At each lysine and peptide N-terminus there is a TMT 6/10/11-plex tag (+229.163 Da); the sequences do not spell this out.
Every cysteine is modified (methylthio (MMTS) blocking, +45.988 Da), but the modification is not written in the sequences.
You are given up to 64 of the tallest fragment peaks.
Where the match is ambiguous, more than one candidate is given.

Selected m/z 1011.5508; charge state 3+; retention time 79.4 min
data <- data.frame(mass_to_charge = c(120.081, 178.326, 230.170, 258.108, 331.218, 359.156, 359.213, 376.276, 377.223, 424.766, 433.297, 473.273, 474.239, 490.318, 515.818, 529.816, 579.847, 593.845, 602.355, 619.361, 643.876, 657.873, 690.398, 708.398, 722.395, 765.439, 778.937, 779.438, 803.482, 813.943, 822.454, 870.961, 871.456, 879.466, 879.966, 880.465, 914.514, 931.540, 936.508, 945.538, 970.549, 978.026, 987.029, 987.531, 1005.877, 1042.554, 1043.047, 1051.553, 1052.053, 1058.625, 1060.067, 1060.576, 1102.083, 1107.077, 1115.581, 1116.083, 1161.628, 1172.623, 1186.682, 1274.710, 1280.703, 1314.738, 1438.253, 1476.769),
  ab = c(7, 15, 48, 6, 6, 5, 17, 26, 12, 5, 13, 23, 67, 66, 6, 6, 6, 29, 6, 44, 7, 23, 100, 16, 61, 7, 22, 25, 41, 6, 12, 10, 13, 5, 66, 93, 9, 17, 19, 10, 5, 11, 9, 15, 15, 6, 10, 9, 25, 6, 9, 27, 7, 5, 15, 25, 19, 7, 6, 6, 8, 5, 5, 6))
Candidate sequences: {"EN(deam)KNLQQEISDLTEQIAEGGK": "95%"}
Modifications: deamidation on N2
Chemical formula: C121[13C]12H221N30[15N]3O46
Calculated monoisotopic mass: 3031.6282 Da
Matched intensity: 87%
Backbone bonds with an ion: 19 of 20
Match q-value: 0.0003
Observed mass: 3031.631 Da
Peak identities:
- 376.276: y(1)+
- 433.297: y(2)+
- 490.318: y(3)+
- 619.361: y(4)+
- 690.398: y(5)+
- 803.482: y(6)+
- 931.540: y(7)+
- 1060.576: y(8)+
- 1161.628: y(9)+
- 1274.710: y(10)+
- 1476.769: y(12)+
- 359.213: b(1)+
- 474.239: b(2)+
- 945.538: b(4)+
- 473.273: b(4)++
- 1058.625: b(5)+
- 529.816: b(5)++
- 1186.682: b(6)+
- 593.845: b(6)++
- 1314.738: b(7)+
- 657.873: b(7)++
- 722.395: b(8)++
- 778.937: b(9)++
- 822.454: b(10)++
- 879.966: b(11)++
- 936.508: b(12)++
- 987.029: b(13)++
- 1051.553: b(14)++
- 1115.581: b(15)++
- 914.514: y(7)-NH3+
- 813.943: b(10)-NH3++
- 870.961: b(11)-H2O++
- 871.456: b(11)-NH3++
- 978.026: b(13)-H2O++
- 1043.047: b(14)-NH3++
- 1107.077: b(15)-NH3++
- 331.218: a(1)+
- 1005.877: precursor-NH3+++
- 258.108: int(QE)
- 359.156: int(TEQ)
- 230.170: tag ion
- 779.438: b(9)++ isotope
- 880.465: b(11)++ isotope
- 987.531: b(13)++ isotope
- 1116.083: b(15)++ isotope

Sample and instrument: Organism(s): Mus musculus. Sample details: strain: C57BL/6J; material: quadriceps muscle; extract: TiO2 phosphopeptide enrichment (acetyl-lysine flow-through); sex: male; mixed groups: young, aged, aged + Corylin, pooled reference. Protease used: trypsin. What were the spectra measured on? Orbitrap Fusion Lumos.